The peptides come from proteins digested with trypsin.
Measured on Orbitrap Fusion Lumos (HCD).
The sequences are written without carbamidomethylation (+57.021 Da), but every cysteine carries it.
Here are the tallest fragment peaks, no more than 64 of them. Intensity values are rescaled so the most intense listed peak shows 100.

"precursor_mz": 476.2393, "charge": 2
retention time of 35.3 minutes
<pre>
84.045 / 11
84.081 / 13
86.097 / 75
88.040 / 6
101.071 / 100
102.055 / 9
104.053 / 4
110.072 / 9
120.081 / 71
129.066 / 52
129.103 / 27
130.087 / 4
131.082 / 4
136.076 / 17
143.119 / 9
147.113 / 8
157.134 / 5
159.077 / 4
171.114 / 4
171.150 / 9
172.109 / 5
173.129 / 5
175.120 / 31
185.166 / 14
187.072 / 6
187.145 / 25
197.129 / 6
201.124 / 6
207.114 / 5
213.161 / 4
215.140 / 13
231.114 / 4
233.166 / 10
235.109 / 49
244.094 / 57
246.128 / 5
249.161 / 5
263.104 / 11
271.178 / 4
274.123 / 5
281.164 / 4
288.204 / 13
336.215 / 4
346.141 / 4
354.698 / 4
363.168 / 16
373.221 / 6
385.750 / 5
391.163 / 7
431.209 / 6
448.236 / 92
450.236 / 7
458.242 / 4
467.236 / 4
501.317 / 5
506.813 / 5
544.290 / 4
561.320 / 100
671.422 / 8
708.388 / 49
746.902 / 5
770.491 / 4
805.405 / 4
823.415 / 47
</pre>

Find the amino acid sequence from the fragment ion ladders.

The precursor at m/z 476.2393 with charge 2+ has a neutral mass of 950.464 Da.

y ladder as read from the C-terminus, with water plus a proton (19.018) as the base:
y1 175.120: +156.102 = R
y2 288.204: +113.084 = L/I
y3 448.236: +160.032 = C(+57.02)
y4 561.320: +113.084 = L/I
y5 708.388: +147.068 = F
y6 823.415: +115.027 = D
What is left from the last y ion to MH+: 128.06 = a gap that fits Q, or A + G (order open)

We read the b series from the N-terminus, starting from a proton (1.007):
b ion 129.066: +128.059 = a gap that fits Q, or A + G (order open)
b ion 244.094: +115.028 = D
b ion 391.163: +147.069 = F

Together the steps give [128.059 Da]DFLCLR, with each open stretch written as its mass. Leu and Ile weigh the same, so both are written L.

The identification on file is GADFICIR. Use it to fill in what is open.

128.059 = GA (calculated 128.059)
Its calculated mass is 950.464 Da, and the precursor gives 950.464.

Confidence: very likely
Alternatives: GADFLCIR, long shot
Peak labels for the leading candidate: {"y4": 561.320, "a2": 101.071, "y3": 448.236, "immonium L/I": 86.097, "immonium F": 120.081, "b3": 244.094, "b2": 129.066, "internal DF-CO": 235.109, "y5": 708.388, "y6": 823.415, "y1": 175.120, "a4": 363.168, "y2": 288.204, "internal DF": 263.104, "b4": 391.163, "y3-NH3": 431.209, "immonium D": 88.040, "internal AD": 187.072, "internal IC": 274.123, "internal IC-CO": 246.128, "y4-NH3": 544.290, "internal AD-CO": 159.077, "y4^2+": 281.164, "y5^2+": 354.698, "y6-H2O": 805.405, "precursor-H2O^2+": 467.236, "y2-NH3": 271.178}